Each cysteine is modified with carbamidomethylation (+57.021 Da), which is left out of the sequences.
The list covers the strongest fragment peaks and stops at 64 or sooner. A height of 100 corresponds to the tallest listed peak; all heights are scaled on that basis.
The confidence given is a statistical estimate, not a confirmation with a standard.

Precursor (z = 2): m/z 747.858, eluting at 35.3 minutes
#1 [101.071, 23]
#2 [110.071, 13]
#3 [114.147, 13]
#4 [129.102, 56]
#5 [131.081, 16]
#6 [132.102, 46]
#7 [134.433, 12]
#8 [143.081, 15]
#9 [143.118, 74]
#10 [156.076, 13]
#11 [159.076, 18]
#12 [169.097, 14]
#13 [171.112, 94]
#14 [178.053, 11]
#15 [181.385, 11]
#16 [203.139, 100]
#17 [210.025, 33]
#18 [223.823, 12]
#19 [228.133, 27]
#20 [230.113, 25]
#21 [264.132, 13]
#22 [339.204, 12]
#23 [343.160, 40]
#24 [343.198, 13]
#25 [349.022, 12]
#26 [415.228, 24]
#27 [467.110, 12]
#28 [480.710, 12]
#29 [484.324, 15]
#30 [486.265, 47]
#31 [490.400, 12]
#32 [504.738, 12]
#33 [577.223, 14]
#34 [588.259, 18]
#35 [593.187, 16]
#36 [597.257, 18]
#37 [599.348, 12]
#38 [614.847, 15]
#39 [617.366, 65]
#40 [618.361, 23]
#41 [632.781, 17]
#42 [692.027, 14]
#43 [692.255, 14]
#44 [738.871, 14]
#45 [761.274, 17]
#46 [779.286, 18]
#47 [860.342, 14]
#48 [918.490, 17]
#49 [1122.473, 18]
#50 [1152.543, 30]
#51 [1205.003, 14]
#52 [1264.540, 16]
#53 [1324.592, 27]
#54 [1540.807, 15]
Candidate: VAGDSM[Oxidation]DSVKQSAAL (confident)
Cleavages seen: 9 of 14 | Source protein: AP-2 complex subunit alpha-1 (AP2A1, O95782) | Residues: 156-170 | Organism: Homo sapiens
Peak annotations:
ion	m/z
y2	203.14
b2	171.11
a2	143.12
y6	617.37
y1	132.10
b4	343.16
y11	1152.54
y13	1324.59
b3	228.13
SAA internal	230.11
KQSA internal	415.23
imm Q	101.07
b8	779.29
SA internal	159.08
y9	918.49
b8-H2O	761.27
SA-CO internal	131.08
AA internal	143.08
b6	577.22
b7	692.26
b9-H2O	860.34
y4-H2O	343.20
y6-H2O	599.35

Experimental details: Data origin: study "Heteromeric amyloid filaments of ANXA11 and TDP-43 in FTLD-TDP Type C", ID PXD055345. The sample material stems from Homo sapiens. Sarkosyl-insoluble filaments were extracted from cortex of individuals with FTLD-TDP Type C and analysed by chymotryptic peptide mass spectrometry. The aim was to identify the proteins that make up the filaments, including ANXA11 together with TDP-43. Runs are STAGE-tip peptide fractions from two individuals. The sample: material: prefrontal cortex, sarkosyl-insoluble filament extract; clinical group: FTLD-TDP type C; extract: sarkosyl-insoluble, chymotrypsin digest; fraction: 4. The peptides result from digestion with chymotrypsin. Instrument: Q Exactive Plus; fragmentation: HCD.